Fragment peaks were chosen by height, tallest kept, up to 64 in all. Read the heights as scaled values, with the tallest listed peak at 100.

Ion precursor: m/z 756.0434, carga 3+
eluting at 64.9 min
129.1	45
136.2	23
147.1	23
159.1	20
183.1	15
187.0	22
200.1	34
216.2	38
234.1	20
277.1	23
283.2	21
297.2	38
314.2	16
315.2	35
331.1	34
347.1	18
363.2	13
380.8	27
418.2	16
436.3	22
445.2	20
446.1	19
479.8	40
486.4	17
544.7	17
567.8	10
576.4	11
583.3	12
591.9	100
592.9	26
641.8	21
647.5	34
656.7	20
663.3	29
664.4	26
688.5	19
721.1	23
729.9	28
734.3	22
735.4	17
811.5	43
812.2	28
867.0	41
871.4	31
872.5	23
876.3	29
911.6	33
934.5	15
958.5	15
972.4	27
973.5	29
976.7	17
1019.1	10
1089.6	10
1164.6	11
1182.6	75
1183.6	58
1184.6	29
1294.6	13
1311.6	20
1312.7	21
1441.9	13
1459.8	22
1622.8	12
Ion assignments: 147.1 y1 +K | 234.1 y2 +S | 576.4 y6 | 663.3 y7 +S | 734.3 y8 +A | 871.4 y9 +H | 436.3 y9++ | 972.4 y10 +T | 1182.6 y12 +PL | 591.9 y12++ | 1311.6 y13 +E | 656.7 y13++ | 729.9 y14++ +F | 811.5 y15++ +Y | 976.7 y18++ +MAQ | 187.0 b2 +VS | 315.2 b3 +Q | 1294.6 b11 | 129.1 y1-H2O | 445.2 y5-H2O | 721.1 y14-H2O++ | 297.2 b3-H2O | 159.1 a2 | 418.2 a4 | 647.5 y13-H2O++ or b11++ | 1164.6 y12-H2O or b10-NH3 | 136.2 Y immonium | 1183.6 y12 iso1
Match: VSQMAQYFEPLTHASIGTASK
Confidence: high, 99%
Molecular formula: C100H156N26O32S | Calculated mass: 2265.1100 Da | Intensity explained: 52% | Bonds covered: 13 of 20 | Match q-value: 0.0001

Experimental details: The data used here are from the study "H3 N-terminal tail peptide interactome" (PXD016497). Organism of origin: Xenopus laevis. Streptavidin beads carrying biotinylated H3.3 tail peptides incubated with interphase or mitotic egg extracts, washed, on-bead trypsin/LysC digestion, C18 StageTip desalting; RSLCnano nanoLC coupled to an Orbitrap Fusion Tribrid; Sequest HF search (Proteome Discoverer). Sample details: material: egg extract; extract: biotinylated H3.3 N-terminal tail peptide pull-down, streptavidin beads. Proteolytic enzyme: trypsin. The fragments were produced by HCD. Fragment m/z values are accurate only to about 0.5.